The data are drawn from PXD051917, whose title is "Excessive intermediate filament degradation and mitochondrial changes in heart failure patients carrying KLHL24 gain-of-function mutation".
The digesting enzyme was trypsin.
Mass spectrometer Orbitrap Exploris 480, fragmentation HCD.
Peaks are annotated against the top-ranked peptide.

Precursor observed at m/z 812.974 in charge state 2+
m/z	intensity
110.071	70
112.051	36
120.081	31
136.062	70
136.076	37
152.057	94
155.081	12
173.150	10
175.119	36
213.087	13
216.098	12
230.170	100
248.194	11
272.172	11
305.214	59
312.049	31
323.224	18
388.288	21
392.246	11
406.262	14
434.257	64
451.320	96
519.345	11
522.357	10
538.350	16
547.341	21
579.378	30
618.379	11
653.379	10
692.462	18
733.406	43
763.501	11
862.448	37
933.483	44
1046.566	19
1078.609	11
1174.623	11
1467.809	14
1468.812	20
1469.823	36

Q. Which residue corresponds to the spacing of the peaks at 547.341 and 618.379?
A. Here the gap is 71.038, a match for alanine (A) with its residue mass of 71.037.

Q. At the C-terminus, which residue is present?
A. Lysine [K].

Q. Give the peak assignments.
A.
| m/z | ion |
|---|---|
| 451.320 | y1 |
| 579.378 | y2 |
| 692.462 | y3 |
| 763.501 | y4 |
| 1078.609 | y7 |
| 434.257 | b1 |
| 547.341 | b2 |
| 618.379 | b3 |
| 733.406 | b4 |
| 862.448 | b5 |
| 933.483 | b6 |
| 1046.566 | b7 |
| 1174.623 | b8 |
| 406.262 | a1 |
| 519.345 | a2 |
| 305.214 | tag ion |

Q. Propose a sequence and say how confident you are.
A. (tmtpro)-ELADEALQK(tmtpro), firm, 99%

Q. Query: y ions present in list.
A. y1, y2, y3, y4 and y7.